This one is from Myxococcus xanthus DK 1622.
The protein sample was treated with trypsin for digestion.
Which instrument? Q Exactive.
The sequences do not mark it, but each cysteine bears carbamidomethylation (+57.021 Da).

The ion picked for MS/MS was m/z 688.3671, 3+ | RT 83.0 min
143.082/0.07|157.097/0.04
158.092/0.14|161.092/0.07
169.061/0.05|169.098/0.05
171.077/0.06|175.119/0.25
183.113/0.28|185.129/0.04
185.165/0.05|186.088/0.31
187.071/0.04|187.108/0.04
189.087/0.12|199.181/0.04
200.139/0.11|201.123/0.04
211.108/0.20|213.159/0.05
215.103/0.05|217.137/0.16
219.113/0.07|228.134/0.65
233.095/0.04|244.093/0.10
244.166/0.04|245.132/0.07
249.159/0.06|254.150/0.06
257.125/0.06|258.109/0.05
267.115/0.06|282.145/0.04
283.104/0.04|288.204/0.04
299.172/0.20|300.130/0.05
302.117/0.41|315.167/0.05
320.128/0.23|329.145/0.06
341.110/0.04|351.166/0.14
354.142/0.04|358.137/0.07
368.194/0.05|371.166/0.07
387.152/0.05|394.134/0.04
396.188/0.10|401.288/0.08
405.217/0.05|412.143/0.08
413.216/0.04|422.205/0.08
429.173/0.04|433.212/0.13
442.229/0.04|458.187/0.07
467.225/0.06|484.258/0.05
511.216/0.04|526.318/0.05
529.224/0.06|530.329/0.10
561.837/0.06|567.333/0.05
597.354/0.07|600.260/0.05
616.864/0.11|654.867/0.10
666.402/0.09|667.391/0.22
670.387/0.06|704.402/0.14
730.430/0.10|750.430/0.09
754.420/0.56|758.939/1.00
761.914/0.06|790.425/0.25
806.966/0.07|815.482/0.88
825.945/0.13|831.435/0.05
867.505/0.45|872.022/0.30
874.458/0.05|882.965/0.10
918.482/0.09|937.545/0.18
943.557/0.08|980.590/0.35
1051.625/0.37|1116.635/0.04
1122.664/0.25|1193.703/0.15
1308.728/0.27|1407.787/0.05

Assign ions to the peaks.
143.082: internal AA | 158.092: y1-NH3 | 175.119: y1 | 183.113: internal LS-H2O | 185.129: internal AL | 186.088: internal NA | 187.071: internal DA | 187.108: internal DV-CO | 200.139: a2 | 201.123: internal LS | 211.108: b2-NH3 | 215.103: internal DV | 228.134: b2 | 244.093: internal AGD | 257.125: internal ANA | 258.109: internal DAA | 282.145: b3-NH3 | 288.204: y2 | 299.172: b3 | 300.130: internal NAN | 329.145: internal DAAA | 354.142: internal SHE | 358.137: internal NAGD | 371.166: internal NANA | 387.152: internal GDVD | 396.188: b4-NH3 | 401.288: y3 | 413.216: b4 | 467.225: b5-NH3 | 526.318: y9(2+) | 530.329: y4 | 561.837: y10(2+) | 597.354: y11(2+) | 654.867: y12(2+) | 667.391: y5 | 704.402: y13(2+) | 754.420: y6 | 761.914: y14(2+) | 790.425: y15(2+) | 825.945: y16(2+) | 867.505: y7 | 874.458: y17-NH3(2+) | 882.965: y17(2+) | 918.482: y18(2+) | 980.590: y8 | 1051.625: y9 | 1122.664: y10 | 1193.703: y11 | 1308.728: y12 | 1407.787: y13

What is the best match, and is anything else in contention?
1. LNANAGDVDAAALLSHELIR (99%)

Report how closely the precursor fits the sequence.
Calculation gives m/z 688.3675, hence an error of -0.6 ppm.

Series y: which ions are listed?
y1, y2, y3, y4, y5, y6, y7, y8, y9, y10, y11, y12, y13, y14, y15, y16, y17 and y18.

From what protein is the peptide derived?
Uncharacterized protein (MXAN_3234, Q1D7E0), residues 192 to 211.

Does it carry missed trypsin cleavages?
Missed cleavages: none.